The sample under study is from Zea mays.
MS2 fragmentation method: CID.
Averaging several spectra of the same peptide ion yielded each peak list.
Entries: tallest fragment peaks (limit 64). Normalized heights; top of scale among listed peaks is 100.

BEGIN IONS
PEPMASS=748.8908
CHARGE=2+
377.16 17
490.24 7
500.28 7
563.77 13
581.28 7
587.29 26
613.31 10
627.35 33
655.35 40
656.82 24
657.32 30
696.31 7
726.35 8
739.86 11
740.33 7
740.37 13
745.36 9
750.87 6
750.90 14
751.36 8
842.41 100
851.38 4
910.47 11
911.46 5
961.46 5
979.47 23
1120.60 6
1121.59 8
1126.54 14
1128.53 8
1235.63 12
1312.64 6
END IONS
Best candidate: ALSVFHPSAPIDDK (prob. 99%)
Chemical formula: C68H105N17O21
Monoisotopic mass: 1495.7671 Da
Bonds covered: 10 of 13
Assigned peaks: 377.16 -> y3; 490.24 -> y4; 587.29 -> y5; 745.36 -> y7; 842.41 -> y8; 979.47 -> y9; 1126.54 -> y10; 563.77 -> y10^2+; 613.31 -> y11^2+; 1312.64 -> y12; 656.82 -> y12^2+; 655.35 -> b6; 910.47 -> b9; 1120.60 -> b11; 1235.63 -> b12; 961.46 -> y9-H2O; 500.28 -> b5-H2O; 627.35 -> a6; 739.86 -> prec-H2O^2+; 740.37 -> prec-NH3^2+; 581.28 -> internal PSAPID; 657.32 -> y12^2+ 13C; 911.46 -> b9 13C; 1121.59 -> b11 13C